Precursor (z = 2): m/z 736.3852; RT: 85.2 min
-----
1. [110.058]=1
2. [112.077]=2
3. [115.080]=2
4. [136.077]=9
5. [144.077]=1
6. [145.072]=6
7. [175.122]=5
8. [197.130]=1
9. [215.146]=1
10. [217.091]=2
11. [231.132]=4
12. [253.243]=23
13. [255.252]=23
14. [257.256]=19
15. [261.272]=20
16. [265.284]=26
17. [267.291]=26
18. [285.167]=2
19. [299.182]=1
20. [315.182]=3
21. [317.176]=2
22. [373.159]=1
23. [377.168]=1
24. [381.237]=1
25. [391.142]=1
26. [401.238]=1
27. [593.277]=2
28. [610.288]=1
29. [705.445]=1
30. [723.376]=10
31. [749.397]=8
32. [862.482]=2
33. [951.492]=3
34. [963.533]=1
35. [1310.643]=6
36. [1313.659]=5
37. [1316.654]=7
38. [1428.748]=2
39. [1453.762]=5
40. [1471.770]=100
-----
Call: [+304.2071]-SELDLTYGNR, moderate, 80%
Interpreted peaks:
y1	175.122
y5	610.288
y6	723.376
y8	951.492
b4	749.397
b5	862.482
b6	963.533
y5-17	593.277
parent	1471.770
imm Y	136.077

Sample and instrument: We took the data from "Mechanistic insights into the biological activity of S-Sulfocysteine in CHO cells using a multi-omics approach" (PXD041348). Source species: Cricetulus griseus. The sample: run type: fraction series; strain: CHO-K1 GS; material: cells; extract: tryptic peptides, high pH reversed-phase fraction; fraction: fraction 1. Digestion: trypsin. Which instrument? timsTOF Pro.